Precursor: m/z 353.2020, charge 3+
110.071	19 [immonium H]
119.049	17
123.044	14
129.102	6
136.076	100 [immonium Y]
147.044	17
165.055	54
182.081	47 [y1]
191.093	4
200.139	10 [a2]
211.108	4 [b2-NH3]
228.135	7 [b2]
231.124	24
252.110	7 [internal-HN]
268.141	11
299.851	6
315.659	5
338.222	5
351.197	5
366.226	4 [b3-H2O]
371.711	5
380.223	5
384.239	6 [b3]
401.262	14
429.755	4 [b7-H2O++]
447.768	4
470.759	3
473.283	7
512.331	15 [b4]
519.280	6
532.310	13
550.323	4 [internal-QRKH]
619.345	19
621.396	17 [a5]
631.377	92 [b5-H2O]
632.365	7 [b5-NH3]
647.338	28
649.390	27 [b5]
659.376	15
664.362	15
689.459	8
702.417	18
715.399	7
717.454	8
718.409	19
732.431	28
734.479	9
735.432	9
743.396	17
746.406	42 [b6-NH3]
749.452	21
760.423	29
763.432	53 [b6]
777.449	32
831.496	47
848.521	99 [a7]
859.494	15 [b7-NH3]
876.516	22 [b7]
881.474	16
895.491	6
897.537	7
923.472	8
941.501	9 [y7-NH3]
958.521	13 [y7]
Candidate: VQRKHNLY
Match probability: 99%
Close rivals: none
PTMs: none
Formula: C47H76N16O12
Calculated mass: 1056.5829 Da
Matched intensity: 51%
Bonds covered: 7 of 7
Precursor neutral mass: 1056.584 Da
Order not fixed by the main ion series: none

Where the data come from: The sample originates from Homo sapiens. Sample conditions: material: primary tumor tissue (colon); clinical group: colorectal adenocarcinoma; extract: HLA class I peptides (W6/32 immunoprecipitation). No protease was added before measurement. Acquisition was done on Orbitrap Ascend.